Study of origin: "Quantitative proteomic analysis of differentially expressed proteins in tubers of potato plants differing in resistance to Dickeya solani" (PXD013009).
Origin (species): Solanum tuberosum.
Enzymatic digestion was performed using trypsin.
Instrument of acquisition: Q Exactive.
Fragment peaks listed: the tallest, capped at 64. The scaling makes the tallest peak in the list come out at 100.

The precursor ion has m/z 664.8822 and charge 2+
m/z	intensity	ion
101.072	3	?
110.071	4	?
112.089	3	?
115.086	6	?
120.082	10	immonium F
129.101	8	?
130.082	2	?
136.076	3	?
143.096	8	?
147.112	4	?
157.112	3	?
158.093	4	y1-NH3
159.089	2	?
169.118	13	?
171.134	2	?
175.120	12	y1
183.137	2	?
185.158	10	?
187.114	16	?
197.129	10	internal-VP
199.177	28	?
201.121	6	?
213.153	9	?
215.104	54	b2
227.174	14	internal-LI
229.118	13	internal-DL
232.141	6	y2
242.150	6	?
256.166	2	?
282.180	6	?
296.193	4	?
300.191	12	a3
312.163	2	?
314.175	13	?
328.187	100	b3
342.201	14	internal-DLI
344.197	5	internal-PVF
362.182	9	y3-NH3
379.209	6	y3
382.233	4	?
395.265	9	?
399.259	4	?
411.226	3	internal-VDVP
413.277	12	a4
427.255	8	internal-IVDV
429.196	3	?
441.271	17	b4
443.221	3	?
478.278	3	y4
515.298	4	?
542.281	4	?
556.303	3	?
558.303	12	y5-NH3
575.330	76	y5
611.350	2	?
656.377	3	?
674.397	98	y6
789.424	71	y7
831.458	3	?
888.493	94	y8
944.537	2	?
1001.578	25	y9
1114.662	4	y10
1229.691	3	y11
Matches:
1. VDLIVDVPVFGR (confidence 99%)
PTMs: none
Monoisotopic mass: 1327.7500 Da
Bond coverage: 11 of 11
Precursor neutral mass: 1327.750 Da
Stretches of unproven order: none